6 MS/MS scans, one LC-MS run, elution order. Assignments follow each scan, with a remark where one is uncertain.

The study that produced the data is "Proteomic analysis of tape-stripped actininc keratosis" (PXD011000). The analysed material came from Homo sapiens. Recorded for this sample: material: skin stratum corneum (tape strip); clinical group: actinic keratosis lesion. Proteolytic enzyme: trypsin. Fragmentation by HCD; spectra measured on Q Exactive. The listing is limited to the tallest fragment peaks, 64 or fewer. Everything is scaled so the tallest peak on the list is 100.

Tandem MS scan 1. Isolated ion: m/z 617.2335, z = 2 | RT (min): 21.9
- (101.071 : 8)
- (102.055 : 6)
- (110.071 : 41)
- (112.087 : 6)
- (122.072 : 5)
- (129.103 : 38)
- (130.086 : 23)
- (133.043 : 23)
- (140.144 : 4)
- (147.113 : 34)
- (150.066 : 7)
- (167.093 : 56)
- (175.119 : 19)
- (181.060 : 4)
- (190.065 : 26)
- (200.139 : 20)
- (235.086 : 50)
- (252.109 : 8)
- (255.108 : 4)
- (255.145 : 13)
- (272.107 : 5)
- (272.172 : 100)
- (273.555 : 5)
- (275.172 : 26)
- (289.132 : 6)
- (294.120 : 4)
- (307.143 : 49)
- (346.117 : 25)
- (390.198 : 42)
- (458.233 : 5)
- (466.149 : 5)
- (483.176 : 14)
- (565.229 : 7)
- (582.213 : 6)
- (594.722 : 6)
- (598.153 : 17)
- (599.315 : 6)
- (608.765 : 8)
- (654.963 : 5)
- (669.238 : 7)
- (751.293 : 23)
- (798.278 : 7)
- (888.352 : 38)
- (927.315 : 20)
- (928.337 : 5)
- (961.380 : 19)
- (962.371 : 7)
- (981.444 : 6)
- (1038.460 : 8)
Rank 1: [+57.0215]-C[+57.0215]QHGEEEC[+57.0215]K
Certainty: 0.65
Annotation: immonium Q at 101.071 | immonium E at 102.055 | immonium H at 110.071 | y1-H2O at 129.103 | y1-NH3 at 130.086 | immonium C(cam) at 133.043 | y1 at 147.113 | a1 at 190.065 | y2-H2O at 289.132 | y2 at 307.143 | b2 at 346.117 | b3-NH3 at 466.149 | b3 at 483.176 | y4 at 565.229 | b5 at 669.238 | y6 at 751.293 | b6 at 798.278 | y7 at 888.352

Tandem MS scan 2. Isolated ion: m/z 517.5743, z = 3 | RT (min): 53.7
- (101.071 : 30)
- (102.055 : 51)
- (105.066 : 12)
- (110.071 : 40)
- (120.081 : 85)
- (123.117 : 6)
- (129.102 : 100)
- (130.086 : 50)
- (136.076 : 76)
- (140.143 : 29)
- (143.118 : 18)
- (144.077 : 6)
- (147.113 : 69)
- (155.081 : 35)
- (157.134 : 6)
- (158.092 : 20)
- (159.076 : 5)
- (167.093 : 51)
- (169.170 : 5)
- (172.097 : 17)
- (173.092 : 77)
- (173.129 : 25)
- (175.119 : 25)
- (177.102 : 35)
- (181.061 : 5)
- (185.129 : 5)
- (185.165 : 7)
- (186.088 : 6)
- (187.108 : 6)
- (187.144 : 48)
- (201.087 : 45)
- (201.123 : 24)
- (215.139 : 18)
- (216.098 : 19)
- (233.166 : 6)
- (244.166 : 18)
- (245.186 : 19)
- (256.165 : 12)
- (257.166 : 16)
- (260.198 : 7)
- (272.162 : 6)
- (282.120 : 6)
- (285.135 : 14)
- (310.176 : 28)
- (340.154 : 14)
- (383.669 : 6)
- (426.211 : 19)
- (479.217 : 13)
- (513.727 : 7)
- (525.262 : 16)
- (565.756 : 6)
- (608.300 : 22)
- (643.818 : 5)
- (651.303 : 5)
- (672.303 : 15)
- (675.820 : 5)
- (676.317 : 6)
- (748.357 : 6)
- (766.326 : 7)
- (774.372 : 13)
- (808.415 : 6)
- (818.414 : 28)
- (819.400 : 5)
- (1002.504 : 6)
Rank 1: AEFH[+57.0215]HSIM[+15.9949]SQYK
Certainty: 0.35
Alternatives: AEFHH[+57.0215]SIM[+15.9949]SQYK - 0.35
Too few site-determining ions to place the modification firmly.
Annotation, assuming the first: immonium Q at 101.071 | immonium E at 102.055 | immonium H at 110.071 | immonium F at 120.081 | y1-H2O at 129.102 | y1-NH3 at 130.086 | immonium Y at 136.076 | y1 at 147.113 | a2 at 173.092 | b2 at 201.087 | y2 at 310.176 | b5 2+ at 340.154 | b6 2+ at 383.669 | internal FH[+57.0215]H at 479.217 | b8 2+ at 513.727 | y4 at 525.262 | y5-CH4SO at 608.300 | y10-CH4SO 2+ at 643.818 | y5 at 672.303 | y10 2+ at 675.820 | y10 2+ isotope at 676.317 | b6 at 766.326 | y7-CH4SO at 808.415

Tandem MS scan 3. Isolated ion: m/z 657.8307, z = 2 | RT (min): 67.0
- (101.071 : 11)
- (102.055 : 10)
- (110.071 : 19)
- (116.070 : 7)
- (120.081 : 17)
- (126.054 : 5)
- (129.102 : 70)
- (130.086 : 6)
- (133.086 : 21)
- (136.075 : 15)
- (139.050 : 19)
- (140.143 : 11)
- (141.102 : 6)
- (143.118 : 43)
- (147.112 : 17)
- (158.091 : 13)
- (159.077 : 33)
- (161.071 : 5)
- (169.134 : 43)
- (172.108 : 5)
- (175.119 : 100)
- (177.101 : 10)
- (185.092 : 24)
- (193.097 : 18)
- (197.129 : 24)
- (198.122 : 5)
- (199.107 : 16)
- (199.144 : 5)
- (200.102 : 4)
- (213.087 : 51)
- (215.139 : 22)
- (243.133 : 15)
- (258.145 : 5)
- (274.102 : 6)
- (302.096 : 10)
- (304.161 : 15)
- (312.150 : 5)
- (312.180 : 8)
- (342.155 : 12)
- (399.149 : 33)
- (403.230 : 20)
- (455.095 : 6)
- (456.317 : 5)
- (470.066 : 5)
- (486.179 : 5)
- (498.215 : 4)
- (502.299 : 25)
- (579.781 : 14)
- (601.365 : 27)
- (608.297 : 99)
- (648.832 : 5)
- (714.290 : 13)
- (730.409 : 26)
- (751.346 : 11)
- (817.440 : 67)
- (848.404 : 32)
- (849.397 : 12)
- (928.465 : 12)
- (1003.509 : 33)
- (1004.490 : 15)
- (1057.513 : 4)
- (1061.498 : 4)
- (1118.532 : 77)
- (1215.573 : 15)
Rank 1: VPDE[+57.0215]SEVVVER
Certainty: 0.90
PTMs: carbamidomethylation on E4
Intensity explained: 58%
Protein's organism: Homo sapiens
Annotation: immonium E at 102.055 | y1-NH3 at 158.091 | a2 at 169.134 | y1 at 175.119 | internal PD-CO at 185.092 | b2 at 197.129 | internal VV at 199.144 | internal PD at 213.087 | internal E[+57.0215]S at 274.102 | internal DE[+57.0215] at 302.096 | y2 at 304.161 | b3 at 312.150 | internal PDE[+57.0215] at 399.149 | y3 at 403.230 | b4 at 498.215 | y4 at 502.299 | y5 at 601.365 | y10 2+ at 608.297 | precursor-H2O 2+ at 648.832 | b6 at 714.290 | y6 at 730.409 | y7 at 817.440 | y8 at 1003.509 | y9 at 1118.532 | y10 at 1215.573

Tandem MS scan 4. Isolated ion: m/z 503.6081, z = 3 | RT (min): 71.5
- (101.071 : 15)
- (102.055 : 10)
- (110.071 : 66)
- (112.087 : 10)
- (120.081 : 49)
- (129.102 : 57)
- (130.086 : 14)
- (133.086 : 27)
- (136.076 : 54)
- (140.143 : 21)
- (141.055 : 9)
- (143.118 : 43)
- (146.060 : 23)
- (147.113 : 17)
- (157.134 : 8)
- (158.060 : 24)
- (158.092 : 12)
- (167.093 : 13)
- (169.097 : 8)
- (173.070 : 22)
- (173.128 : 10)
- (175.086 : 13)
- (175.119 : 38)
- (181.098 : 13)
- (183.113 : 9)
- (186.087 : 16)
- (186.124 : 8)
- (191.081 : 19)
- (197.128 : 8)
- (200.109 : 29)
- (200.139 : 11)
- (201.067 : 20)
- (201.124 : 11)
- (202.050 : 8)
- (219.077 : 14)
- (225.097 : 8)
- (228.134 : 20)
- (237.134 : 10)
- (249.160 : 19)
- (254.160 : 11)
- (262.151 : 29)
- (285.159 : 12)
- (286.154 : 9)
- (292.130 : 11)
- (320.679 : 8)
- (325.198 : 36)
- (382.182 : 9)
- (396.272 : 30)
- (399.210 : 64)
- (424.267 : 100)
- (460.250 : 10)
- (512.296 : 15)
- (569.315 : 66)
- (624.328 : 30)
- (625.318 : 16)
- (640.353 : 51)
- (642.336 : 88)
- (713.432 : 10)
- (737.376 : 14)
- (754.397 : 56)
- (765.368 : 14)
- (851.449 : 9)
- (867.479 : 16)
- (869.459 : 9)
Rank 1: RPAVW[+31.9898]LNAGIHSR
Certainty: 0.90
PTMs: dioxidation on W5
Intensity explained: 58%
Protein's organism: Homo sapiens
Annotation: immonium H at 110.071 | immonium R-NH3 at 112.087 | y1-NH3 at 158.092 | internal PA at 169.097 | y1 at 175.119 | internal NA at 186.087 | y3 2+ at 200.109 | internal LN-CO at 200.139 | internal HS at 225.097 | internal LN at 228.134 | b2-NH3 at 237.134 | b2 at 254.160 | y2 at 262.151 | y5 2+ at 285.159 | y6 2+ at 320.679 | b3 at 325.198 | y3-NH3 at 382.182 | a4 at 396.272 | y3 at 399.210 | b4 at 424.267 | y4 at 512.296 | y5 at 569.315 | b11 2+ at 624.328 | y6 at 640.353 | b5 at 642.336 | y7-NH3 at 737.376 | y7 at 754.397 | b7-H2O at 851.449 | y8 at 867.479 | b7 at 869.459

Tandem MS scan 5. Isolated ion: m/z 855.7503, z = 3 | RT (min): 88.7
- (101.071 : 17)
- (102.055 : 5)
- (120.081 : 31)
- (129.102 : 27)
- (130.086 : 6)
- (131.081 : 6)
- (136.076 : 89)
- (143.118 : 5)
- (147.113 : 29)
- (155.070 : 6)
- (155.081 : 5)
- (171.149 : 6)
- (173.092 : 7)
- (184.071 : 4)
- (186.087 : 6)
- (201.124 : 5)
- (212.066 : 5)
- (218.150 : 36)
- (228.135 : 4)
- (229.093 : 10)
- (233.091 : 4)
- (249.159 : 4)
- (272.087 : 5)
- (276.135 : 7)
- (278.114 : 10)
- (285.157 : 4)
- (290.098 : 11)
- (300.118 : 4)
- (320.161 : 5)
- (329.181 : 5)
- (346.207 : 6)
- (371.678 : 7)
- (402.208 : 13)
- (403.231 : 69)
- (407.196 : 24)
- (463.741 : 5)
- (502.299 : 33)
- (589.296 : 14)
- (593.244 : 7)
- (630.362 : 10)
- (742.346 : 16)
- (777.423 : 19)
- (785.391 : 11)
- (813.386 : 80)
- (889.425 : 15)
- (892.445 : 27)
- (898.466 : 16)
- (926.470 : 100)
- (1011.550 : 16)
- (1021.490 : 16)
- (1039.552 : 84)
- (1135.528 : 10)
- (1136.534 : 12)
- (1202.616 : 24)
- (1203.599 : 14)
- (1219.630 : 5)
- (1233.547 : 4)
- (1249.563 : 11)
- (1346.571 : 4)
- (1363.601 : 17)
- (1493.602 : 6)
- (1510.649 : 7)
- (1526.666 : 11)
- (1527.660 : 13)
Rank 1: [+57.0215]-TSRPENAIIYNNNEDFQVGQAK
Certainty: 0.70
Annotation: immonium Q at 101.071 | immonium E at 102.055 | immonium F at 120.081 | y1-H2O at 129.102 | y1-NH3 at 130.086 | a1 at 131.081 | immonium Y at 136.076 | y1 at 147.113 | internal NA at 186.087 | y2-NH3 at 201.124 | y2 at 218.150 | internal QV at 228.135 | internal NN at 229.093 | internal FQ at 276.135 | internal YN at 278.114 | internal QVG at 285.157 | y3-NH3 at 329.181 | y3 at 346.207 | b6 2+ at 371.678 | b3 at 402.208 | y4 at 403.231 | b7 2+ at 407.196 | b8 2+ at 463.741 | y5 at 502.299 | y6 at 630.362 | b6 at 742.346 | y7 at 777.423 | a7 at 785.391 | b7 at 813.386 | y8 at 892.445 | b8 at 926.470 | y9 at 1021.490 | b9 at 1039.552 | y10 at 1135.528 | y10 isotope at 1136.534 | b10 at 1202.616 | y11 at 1249.563 | y12 at 1363.601 | y13 at 1526.666 | y13 isotope at 1527.660

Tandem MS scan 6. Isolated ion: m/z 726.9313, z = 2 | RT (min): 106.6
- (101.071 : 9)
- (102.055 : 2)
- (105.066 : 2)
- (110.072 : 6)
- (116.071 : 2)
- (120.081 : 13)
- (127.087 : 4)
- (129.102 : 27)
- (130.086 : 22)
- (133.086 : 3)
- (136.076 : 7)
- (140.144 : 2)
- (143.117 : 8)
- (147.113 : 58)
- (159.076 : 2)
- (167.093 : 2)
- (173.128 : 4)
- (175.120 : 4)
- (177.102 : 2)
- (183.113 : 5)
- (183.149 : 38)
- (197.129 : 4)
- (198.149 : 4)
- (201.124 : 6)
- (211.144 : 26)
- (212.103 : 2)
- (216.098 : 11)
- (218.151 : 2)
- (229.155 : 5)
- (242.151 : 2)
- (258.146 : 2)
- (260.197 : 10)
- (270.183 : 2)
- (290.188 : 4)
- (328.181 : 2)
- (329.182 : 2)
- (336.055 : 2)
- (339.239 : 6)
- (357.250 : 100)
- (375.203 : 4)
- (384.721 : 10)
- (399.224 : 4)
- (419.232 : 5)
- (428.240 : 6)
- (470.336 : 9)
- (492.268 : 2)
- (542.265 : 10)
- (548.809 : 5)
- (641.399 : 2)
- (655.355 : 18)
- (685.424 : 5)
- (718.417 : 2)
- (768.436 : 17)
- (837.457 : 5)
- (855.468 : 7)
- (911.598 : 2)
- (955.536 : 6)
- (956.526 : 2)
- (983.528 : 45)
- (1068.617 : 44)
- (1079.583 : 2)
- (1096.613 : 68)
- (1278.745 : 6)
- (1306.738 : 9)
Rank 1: RAQE[+57.0215]ILSQLPIK
Certainty: 0.45
Annotation: immonium Q at 101.071 | y1-H2O at 129.102 | y1-NH3 at 130.086 | y1 at 147.113 | internal LS-CO at 173.128 | internal LS-H2O at 183.113 | internal LP-CO at 183.149 | internal LS at 201.124 | internal LP at 211.144 | internal SQ at 216.098 | internal QL at 242.151 | y2 at 260.197 | internal LSQ at 329.182 | y3-H2O at 339.239 | y3 at 357.250 | b6 2+ at 384.721 | b7-H2O 2+ at 419.232 | b7 2+ at 428.240 | y4 at 470.336 | b8 2+ at 492.268 | b4 at 542.265 | b9 2+ at 548.809 | b5 at 655.355 | y6 at 685.424 | precursor-NH3 2+ at 718.417 | b6 at 768.436 | b7-H2O at 837.457 | b7 at 855.468 | y8 at 911.598 | a8 at 955.536 | b8 at 983.528 | a9 at 1068.617 | b9-NH3 at 1079.583 | b9 at 1096.613 | y11-H2O at 1278.745 | b11 at 1306.738